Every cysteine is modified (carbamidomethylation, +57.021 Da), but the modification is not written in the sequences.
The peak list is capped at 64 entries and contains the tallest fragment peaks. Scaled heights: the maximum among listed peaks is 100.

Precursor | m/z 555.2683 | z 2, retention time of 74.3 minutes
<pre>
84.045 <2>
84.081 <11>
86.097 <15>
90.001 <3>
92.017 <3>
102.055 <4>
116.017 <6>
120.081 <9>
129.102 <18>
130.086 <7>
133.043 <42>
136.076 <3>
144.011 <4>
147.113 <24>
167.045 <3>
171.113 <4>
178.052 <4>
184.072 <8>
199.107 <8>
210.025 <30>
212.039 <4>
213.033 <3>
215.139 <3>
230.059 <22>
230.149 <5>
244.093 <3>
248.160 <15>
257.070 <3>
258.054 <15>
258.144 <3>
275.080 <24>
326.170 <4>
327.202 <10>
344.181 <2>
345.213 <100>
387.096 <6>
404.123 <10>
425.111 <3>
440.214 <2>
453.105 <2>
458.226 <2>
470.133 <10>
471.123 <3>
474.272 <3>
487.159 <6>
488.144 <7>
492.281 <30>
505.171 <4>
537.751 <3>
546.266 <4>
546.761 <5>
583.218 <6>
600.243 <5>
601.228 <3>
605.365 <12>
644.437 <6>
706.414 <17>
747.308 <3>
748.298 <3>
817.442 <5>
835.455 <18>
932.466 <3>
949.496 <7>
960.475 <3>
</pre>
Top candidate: CNETLFPTK
Match probability: 0.99
PTMs: only the fixed ones | Calculated mass: 1108.5223 Da | Cleavages seen: 8 of 8 | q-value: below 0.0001 | Protein's organism: Drosophila melanogaster | Measured neutral mass: 1108.522 Da
Assignments:
  345.213 y(3)
  133.043 a(1)
  492.281 y(4)
  275.080 b(2)
  147.113 y(1)
  835.455 y(7)
  129.102 y(1)-18
  706.414 y(6)
  86.097 L/I immonium
  248.160 y(2)
  258.054 b(2)-17
  605.365 y(5)
  84.081 K-17 immonium
  327.202 y(3)-18
  404.123 b(3)
  120.081 F immonium
  199.107 int. PT
  130.086 y(1)-17
  949.496 y(8)
  488.144 b(4)-17
  487.159 b(4)-18
  387.096 b(3)-17
  600.243 b(5)-18
  817.442 y(7)-18
  230.149 y(2)-18
  171.113 int. PT-28
  505.171 b(4)
  102.055 E immonium
  546.266 parent-18^2
  326.170 int. ETL-18
  474.272 y(4)-18
  244.093 int. NE
  601.228 b(5)-17
  215.139 int. TL
  932.466 y(8)-17
  747.308 b(6)-18
  257.070 b(2)-18
  748.298 b(6)-17
  344.181 int. ETL
  458.226 int. NETL
  84.045 E-18 immonium

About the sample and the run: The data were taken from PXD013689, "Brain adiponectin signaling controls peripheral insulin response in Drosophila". Source organism: Drosophila melanogaster. Co-immunoprecipitation mass spectrometry was used to find endogenous interactors of the Drosophila adiponectin receptor (AdipoR). Myc-tagged AdipoR was pulled down with anti-Myc beads from larvae that express it ubiquitously. Wild-type larvae and larvae expressing an unrelated Myc-tagged seven-pass membrane protein (Smo-myc) served as negative controls, and co-expression with human adiponectin served as a positive control, each in triplicate. Experimental condition: material: whole larvae lysate; extract: anti-Myc immunoprecipitation. Cleaved with trypsin. Tandem mass spectra were obtained on Q Exactive.